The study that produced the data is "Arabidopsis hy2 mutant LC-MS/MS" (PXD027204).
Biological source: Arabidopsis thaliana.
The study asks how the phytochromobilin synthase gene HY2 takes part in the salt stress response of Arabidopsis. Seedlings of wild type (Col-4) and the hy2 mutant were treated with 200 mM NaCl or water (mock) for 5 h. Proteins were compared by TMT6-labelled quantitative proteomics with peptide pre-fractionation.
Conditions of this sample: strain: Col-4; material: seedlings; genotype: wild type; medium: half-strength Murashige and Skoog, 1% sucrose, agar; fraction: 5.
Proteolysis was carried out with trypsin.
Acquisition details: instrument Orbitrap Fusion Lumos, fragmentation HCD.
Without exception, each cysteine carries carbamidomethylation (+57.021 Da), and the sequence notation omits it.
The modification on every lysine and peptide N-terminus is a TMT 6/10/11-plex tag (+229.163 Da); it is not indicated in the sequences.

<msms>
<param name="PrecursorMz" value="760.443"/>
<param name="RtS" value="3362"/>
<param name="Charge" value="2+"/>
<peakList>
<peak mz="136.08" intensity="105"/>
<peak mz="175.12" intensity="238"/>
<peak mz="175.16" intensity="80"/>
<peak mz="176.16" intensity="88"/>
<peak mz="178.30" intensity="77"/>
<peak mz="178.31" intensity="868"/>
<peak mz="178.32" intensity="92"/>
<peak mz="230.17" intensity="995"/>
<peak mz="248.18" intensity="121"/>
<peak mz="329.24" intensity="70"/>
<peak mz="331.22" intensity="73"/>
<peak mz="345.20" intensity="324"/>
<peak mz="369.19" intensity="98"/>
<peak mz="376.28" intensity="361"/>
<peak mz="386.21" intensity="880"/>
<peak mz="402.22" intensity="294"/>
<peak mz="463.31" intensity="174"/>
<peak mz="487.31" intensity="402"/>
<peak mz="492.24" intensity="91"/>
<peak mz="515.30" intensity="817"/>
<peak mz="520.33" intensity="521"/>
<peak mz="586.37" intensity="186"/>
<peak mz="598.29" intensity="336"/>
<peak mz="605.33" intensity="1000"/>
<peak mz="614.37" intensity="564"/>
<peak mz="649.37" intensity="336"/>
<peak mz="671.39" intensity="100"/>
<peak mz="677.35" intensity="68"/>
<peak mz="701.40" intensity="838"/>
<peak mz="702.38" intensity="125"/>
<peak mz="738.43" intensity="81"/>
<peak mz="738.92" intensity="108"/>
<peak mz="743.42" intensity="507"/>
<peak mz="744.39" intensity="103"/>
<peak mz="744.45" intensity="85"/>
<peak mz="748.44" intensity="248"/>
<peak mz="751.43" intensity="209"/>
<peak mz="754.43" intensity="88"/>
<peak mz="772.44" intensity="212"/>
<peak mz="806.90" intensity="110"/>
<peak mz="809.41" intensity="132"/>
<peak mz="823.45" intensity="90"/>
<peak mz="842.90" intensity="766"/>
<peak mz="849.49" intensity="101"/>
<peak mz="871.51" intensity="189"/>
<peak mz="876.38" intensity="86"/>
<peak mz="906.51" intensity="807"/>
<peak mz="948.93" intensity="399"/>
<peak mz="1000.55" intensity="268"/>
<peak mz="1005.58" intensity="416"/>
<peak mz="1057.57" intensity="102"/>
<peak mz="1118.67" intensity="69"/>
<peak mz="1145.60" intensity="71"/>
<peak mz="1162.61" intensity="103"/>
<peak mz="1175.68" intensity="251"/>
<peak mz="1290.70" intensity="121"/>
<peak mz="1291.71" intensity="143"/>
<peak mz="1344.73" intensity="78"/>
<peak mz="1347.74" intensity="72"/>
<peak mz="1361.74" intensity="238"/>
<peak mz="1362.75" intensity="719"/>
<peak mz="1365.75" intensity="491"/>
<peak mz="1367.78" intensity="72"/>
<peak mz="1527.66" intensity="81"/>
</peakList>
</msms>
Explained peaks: 376.28 y1 +K | 463.31 y2 +S | 520.33 y3 +G | 649.37 y4 +E | 748.44 y5 +V | 849.49 y6 +T | 906.51 y7 +G | 1005.58 y8 +V | 1118.67 y9 +L | 1175.68 y10 +G | 345.20 b1 +D | 402.22 b2 +G | 515.30 b3 +L | 614.37 b4 +V | 671.39 b5 +G | 772.44 b6 +T | 871.51 b7 +V | 1000.55 b8 +E | 1057.57 b9 +G | 754.43 b6-H2O | 487.31 a3 | 586.37 a4 | 751.43 precursor-H2O++ | 230.17 whole tag
Top hit: DGLVGTVEGSK
Estimated confidence: confident, 99%
PTMs: only the fixed ones; Elemental formula: C60[13C]8H116N14[15N]2O22; Monoisotopic mass: 1518.8659 Da; From protein: Protein MANNAN SYNTHESIS-RELATED 1 (MSR1, Q9LU40); Protein positions: 55-65; Organism: Arabidopsis thaliana